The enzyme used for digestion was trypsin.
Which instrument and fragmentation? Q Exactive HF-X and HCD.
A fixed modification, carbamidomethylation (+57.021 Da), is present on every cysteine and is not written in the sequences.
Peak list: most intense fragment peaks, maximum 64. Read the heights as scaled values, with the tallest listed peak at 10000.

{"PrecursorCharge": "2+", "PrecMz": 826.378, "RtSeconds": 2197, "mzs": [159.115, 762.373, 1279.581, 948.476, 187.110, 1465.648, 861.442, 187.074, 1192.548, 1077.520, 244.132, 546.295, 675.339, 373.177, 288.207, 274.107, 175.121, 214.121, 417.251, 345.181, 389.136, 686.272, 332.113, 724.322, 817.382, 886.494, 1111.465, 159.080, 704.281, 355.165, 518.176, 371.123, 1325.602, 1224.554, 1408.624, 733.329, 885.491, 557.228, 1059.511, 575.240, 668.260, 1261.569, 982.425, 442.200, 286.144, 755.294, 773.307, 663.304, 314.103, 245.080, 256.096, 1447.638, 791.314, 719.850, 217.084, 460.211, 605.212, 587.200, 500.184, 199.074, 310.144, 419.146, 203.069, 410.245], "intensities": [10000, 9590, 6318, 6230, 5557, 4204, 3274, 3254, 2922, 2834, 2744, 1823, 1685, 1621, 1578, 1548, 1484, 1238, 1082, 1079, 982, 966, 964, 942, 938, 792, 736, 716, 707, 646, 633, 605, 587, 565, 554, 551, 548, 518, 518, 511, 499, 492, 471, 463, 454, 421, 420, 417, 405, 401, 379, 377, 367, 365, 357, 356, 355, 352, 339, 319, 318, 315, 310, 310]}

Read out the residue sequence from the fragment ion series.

The precursor at m/z 826.378, charge 2+, has a neutral mass of 1650.741 Da.

y series from the C-terminal end, starting value H2O + H+ (19.018):
y1 175.121: +156.103 = R
y2 288.207: +113.086 = L/I
y3 417.251: +129.044 = E
y4 546.295: +129.044 = E
y5 675.339: +129.044 = E
y6 762.373: +87.034 = S
y7 861.442: +99.069 = V
y8 948.476: +87.034 = S
y9 1077.520: +129.044 = E
y10 1192.548: +115.028 = D
y11 1279.581: +87.033 = S
y12 1408.624: +129.043 = E
y13 1465.648: +57.024 = G
Remainder from the last y ion to MH+: 186.10 = maybe S + V; order not shown

b series read N-terminus first; origin at a proton (1.007):
b2 187.110: +186.103 = maybe S + V; order not shown
b3 244.132: +57.022 = G
b4 373.177: +129.045 = E
b5 460.211: +87.034 = S
b6 575.240: +115.029 = D
b7 704.281: +129.041 = E
b8 791.314: +87.033 = S

Partial sequence: [186.103 Da]GESDESVSEEELR. Mass does not tell L from I, so L stands for either.

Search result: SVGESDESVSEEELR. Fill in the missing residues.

SV accounts for the 186.103 gap (calc. 186.100).
Peptide mass: 1650.722 Da (calculated).

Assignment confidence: confident
Peak annotations: 175.121: y1; 288.207: y2; 417.251: y3; 546.295: y4; 675.339: y5; 762.373: y6; 861.442: y7; 948.476: y8; 1077.520: y9; 1192.548: y10; 1279.581: y11; 1408.624: y12; 1465.648: y13; 733.329: y13++; 187.110: b2; 244.132: b3; 373.177: b4; 460.211: b5; 575.240: b6; 704.281: b7; 791.314: b8; 1059.511: y9-H2O; 1261.569: y11-H2O; 1447.638: y13-H2O; 724.322: y13-H2O++; 355.165: b4-H2O; 442.200: b5-H2O; 557.228: b6-H2O; 686.272: b7-H2O; 773.307: b8-H2O; 159.115: a2; 345.181: a4; 159.080: int GE-CO; 187.074: int GE; 199.074: int ES-H2O; 203.069: int SD; 217.084: int ES; 245.080: int DE; 256.096: int GES-H2O; 274.107: int GES; 286.144: int VGE; 314.103: int ESD-H2O; 332.113: int ESD; 389.136: int GESD; 419.146: int SDES